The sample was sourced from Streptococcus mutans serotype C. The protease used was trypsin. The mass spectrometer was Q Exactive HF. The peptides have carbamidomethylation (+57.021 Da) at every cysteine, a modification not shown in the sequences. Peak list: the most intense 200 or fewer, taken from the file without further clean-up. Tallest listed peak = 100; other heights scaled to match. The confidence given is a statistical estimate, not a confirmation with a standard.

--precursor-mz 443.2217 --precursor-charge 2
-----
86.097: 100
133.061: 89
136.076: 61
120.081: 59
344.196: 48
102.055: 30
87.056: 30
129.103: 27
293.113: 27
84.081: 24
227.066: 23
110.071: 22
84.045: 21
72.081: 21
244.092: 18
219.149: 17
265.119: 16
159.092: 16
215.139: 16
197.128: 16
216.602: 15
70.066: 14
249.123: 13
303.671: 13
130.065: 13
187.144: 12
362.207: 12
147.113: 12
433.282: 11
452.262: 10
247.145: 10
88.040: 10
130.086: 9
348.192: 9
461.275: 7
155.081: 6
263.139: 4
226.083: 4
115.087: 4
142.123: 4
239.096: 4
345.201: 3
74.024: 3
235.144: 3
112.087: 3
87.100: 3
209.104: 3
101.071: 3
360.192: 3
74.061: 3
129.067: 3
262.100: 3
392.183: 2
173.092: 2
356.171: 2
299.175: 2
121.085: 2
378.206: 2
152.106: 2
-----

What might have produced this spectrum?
{"LTFVYEN": "90%"}

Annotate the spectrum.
[(72.081, "imm V"), (74.061, "imm T"), (84.045, "imm E-H2O"), (86.097, "imm L/I"), (87.056, "imm N"), (87.100, "imm L/I M+1"), (102.055, "imm E"), (120.081, "imm F"), (121.085, "imm F M+1"), (133.061, "y1+"), (136.076, "imm Y"), (187.144, "a2+"), (197.128, "b2-H2O+"), (215.139, "b2+"), (219.149, "int FV-CO"), (235.144, "int VY-CO"), (244.092, "y2-H2O+"), (247.145, "int FV"), (249.123, "int TF"), (262.100, "y2+"), (263.139, "int VY"), (265.119, "int YE-CO"), (293.113, "int YE"), (344.196, "b3-H2O+"), (345.201, "b3-H2O+ M+1"), (348.192, "int TFV"), (362.207, "b3+"), (392.183, "int VYE"), (433.282, "a4+"), (461.275, "b4+")]

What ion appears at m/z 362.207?
The signal at m/z 362.207 corresponds to b3+, namely the first 3 residues (LTF), charge 1+.